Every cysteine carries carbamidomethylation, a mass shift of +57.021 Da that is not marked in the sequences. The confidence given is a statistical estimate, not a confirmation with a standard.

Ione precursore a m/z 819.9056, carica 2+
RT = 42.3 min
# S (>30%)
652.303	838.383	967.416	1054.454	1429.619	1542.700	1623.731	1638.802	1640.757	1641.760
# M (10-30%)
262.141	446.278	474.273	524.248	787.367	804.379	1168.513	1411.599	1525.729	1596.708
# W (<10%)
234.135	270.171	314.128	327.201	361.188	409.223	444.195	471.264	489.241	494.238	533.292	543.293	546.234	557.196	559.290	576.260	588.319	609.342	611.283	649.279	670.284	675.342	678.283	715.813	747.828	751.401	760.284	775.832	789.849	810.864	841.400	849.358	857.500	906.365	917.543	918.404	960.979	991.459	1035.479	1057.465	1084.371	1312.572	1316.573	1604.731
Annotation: 262.14: y2 +DK, 533.29: y5 +ASI, 917.54: y9, 444.20: b4, 918.40: b8-H2O, 1638.80: precursor
Best match: NPMTDYTIGIASIDK (prob. 90%)
Chemical formula: C71H115N17O25S | Calculated mass: 1637.7971 Da | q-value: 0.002 | Source protein: L-Ala-D/L-amino acid epimerase (Fjoh_2168, A5FHW9) | Species: Flavobacterium johnsoniae | Stretches of unproven order: N1-T4, D5-Y6, T7-I10, A11-I13, D14-K15

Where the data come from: The origin of the sample is Flavobacterium johnsoniae. Protein cleavage by trypsin. The data come from timsTOF Pro.